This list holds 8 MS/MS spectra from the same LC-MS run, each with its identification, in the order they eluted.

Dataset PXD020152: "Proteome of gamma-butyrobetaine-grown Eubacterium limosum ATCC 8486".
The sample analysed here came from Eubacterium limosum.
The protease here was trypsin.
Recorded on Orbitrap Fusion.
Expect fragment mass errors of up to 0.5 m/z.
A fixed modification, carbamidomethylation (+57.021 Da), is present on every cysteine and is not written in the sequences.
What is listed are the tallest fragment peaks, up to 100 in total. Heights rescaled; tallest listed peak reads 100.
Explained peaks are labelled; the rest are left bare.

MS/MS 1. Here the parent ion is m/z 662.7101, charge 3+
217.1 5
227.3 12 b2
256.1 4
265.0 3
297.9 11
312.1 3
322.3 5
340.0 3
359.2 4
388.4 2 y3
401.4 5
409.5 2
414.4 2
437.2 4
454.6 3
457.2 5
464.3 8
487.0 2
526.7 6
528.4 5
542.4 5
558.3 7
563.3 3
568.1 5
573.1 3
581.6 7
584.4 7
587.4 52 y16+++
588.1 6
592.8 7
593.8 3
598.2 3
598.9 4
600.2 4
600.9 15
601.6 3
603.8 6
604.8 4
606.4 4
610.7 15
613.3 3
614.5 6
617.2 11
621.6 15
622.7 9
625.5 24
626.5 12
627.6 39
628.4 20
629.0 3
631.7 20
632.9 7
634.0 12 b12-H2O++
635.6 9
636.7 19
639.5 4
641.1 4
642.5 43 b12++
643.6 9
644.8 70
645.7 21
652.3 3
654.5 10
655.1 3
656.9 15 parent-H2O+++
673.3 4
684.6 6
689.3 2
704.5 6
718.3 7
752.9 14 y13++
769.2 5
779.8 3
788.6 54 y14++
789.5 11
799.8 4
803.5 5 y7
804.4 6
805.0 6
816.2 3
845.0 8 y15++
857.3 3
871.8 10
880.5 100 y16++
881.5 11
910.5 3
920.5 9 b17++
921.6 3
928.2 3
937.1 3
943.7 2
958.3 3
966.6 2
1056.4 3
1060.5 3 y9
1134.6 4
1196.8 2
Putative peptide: ILAIAHVHAQETAENLKK
ID confidence: near certain
Other candidates: none in contention
PTMs: none | Observed mass: 1985.108 Da

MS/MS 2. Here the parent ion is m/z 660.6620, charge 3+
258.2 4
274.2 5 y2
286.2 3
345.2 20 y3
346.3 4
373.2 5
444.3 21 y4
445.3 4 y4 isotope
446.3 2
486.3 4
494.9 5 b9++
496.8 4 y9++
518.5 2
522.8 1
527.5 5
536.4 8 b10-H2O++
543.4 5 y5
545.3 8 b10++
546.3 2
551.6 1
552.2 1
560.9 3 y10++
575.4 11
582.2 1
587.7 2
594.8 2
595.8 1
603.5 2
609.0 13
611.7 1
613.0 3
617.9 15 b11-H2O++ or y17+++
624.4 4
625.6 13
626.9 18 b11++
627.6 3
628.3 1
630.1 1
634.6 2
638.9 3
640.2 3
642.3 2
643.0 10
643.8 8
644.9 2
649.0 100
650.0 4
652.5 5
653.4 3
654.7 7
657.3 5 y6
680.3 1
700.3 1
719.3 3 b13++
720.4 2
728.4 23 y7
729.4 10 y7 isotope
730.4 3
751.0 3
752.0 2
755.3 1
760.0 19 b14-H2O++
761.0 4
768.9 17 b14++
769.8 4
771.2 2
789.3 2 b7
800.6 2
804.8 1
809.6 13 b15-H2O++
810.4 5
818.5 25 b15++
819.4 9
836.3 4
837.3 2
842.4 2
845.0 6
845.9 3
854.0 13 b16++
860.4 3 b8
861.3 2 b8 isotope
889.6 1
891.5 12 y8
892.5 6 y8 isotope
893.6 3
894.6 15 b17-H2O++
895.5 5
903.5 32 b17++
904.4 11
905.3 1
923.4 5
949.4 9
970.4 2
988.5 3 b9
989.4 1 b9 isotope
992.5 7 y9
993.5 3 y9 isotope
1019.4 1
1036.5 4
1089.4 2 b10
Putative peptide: EEKDSEAAQTYANVVAVR
ID confidence: near certain
Other candidates: none in contention
PTMs: none | Observed mass: 1978.964 Da

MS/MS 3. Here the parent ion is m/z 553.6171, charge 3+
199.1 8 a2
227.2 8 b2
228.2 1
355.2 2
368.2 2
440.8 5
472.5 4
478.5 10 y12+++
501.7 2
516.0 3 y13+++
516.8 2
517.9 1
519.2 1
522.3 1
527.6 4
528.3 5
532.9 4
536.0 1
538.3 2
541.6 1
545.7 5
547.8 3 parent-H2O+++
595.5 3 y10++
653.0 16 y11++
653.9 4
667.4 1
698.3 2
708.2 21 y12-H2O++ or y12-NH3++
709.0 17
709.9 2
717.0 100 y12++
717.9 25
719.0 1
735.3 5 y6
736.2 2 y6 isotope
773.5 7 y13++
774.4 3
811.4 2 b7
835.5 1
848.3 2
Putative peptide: LLQDNNLIFCSHGK
ID confidence: near certain
Other candidates: none in contention
PTMs: only the fixed ones | Observed mass: 1657.829 Da

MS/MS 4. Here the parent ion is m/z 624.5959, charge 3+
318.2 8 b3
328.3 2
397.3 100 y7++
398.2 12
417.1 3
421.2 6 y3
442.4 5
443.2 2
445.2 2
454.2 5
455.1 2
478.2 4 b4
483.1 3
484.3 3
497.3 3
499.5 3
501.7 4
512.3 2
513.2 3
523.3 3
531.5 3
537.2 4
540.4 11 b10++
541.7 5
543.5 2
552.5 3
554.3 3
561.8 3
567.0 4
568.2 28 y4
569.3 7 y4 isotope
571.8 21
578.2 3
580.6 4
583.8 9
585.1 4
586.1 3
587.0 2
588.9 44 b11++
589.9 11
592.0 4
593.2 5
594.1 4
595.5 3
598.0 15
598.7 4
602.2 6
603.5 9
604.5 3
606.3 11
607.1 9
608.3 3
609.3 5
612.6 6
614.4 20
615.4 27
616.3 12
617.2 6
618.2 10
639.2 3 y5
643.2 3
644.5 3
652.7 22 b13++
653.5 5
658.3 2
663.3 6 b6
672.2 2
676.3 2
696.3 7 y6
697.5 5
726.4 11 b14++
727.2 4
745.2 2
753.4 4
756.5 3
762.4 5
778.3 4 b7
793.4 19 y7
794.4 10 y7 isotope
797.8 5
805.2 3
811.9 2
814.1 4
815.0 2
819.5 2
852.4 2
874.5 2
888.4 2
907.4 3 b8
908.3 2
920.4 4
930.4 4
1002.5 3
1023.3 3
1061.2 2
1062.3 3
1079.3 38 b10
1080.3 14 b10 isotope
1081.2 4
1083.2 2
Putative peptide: FVACNADEGDPGAFMDR
ID confidence: near certain
Other candidates: none in contention
PTMs: only the fixed ones | Observed mass: 1870.766 Da

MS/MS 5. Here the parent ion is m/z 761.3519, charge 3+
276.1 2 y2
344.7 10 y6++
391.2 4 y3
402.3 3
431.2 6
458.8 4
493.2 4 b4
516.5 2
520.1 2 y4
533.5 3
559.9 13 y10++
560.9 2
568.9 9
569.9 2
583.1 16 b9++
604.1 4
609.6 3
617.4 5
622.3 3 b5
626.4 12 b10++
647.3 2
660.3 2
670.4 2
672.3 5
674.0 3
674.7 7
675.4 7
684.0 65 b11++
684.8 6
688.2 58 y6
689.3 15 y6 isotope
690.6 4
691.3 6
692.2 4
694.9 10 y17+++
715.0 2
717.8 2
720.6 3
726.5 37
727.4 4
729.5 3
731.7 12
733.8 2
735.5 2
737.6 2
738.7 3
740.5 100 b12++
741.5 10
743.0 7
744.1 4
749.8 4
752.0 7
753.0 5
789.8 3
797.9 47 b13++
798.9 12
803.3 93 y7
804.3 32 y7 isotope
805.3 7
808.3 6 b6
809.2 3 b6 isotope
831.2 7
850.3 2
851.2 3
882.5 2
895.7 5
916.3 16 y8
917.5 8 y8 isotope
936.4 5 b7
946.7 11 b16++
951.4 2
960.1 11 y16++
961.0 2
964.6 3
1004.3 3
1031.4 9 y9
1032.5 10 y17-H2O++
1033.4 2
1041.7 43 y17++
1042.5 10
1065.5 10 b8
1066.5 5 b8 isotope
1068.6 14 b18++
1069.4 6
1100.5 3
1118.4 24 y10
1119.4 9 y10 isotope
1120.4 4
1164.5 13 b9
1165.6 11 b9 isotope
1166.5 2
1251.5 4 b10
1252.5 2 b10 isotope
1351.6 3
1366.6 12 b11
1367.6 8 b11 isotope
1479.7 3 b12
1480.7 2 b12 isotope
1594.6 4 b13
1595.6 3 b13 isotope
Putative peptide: SLYEEWKEVSDIDPAEDEK
ID confidence: near certain
Other candidates: none in contention
PTMs: none | Observed mass: 2281.034 Da

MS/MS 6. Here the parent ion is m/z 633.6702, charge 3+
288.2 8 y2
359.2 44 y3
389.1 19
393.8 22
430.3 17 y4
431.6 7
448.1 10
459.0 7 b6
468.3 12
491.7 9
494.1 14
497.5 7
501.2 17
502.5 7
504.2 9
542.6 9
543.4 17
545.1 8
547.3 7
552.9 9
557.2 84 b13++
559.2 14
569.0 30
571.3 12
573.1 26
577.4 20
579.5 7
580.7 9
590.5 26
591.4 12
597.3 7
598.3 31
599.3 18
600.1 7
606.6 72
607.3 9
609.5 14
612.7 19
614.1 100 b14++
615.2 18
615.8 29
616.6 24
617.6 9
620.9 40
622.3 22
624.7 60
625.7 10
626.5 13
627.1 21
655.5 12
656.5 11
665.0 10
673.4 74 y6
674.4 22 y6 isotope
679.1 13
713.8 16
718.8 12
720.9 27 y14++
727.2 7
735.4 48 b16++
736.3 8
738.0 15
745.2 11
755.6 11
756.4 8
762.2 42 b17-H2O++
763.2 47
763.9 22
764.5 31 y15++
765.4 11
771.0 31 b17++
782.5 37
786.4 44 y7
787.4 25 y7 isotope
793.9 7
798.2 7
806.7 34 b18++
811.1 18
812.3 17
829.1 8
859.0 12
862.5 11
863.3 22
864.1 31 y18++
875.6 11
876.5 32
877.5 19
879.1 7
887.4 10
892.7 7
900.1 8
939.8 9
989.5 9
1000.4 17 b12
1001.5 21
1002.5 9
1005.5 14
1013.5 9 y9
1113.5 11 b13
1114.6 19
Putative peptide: ATAGASGADLANIINEAALR
ID confidence: near certain
Other candidates: none in contention
PTMs: none | Observed mass: 1897.989 Da

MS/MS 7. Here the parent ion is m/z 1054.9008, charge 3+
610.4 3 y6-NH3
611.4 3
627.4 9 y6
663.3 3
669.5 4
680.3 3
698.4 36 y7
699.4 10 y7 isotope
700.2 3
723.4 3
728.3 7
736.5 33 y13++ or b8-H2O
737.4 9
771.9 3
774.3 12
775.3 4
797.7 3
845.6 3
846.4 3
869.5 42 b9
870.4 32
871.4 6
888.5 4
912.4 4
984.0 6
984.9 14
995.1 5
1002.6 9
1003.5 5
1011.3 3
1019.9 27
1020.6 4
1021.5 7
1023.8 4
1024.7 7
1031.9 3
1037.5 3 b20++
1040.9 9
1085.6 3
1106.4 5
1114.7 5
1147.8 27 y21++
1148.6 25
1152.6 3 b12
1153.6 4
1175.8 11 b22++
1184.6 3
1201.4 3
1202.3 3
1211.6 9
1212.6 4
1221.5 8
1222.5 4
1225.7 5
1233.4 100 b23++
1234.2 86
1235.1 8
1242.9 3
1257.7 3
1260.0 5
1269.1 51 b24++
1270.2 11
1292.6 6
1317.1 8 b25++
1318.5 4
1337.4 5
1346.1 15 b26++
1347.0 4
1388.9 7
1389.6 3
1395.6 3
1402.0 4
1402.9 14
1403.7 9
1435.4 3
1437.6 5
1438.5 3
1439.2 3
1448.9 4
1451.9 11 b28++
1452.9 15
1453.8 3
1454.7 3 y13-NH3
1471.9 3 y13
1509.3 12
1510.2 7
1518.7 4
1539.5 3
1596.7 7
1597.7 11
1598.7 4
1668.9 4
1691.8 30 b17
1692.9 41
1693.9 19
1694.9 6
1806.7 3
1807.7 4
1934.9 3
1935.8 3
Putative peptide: RTGLVGIGDGPEVLVLDPERFEDAPGIVNK
ID confidence: very likely
Other candidates: none in contention
PTMs: none | Observed mass: 3161.681 Da

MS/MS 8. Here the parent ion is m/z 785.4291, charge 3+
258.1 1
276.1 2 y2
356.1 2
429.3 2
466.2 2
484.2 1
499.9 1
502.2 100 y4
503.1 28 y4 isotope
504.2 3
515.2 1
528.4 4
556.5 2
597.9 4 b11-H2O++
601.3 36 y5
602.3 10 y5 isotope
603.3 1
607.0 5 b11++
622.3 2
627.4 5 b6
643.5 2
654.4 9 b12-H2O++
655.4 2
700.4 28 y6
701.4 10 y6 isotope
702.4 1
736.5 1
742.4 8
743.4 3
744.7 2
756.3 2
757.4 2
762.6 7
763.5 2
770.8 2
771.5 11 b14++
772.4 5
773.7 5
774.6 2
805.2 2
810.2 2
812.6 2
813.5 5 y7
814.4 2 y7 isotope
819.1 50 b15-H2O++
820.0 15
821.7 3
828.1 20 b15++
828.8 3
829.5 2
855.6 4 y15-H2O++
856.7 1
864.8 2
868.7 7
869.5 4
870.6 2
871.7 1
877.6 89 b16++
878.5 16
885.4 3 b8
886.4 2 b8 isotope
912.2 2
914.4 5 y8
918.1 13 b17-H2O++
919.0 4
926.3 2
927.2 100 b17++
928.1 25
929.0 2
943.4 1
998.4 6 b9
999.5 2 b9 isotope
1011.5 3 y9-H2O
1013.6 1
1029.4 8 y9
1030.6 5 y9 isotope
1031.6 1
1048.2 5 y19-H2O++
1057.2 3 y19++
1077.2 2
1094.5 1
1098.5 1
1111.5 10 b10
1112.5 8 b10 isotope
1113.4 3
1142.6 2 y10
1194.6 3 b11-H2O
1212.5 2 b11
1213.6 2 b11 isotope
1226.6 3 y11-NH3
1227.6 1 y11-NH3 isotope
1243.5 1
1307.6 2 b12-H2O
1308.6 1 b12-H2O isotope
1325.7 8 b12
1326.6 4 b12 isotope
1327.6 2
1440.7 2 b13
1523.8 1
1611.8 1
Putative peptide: IQNSAIEELITLDTLVVPEEK
ID confidence: near certain
Other candidates: none in contention
PTMs: none | Observed mass: 2353.265 Da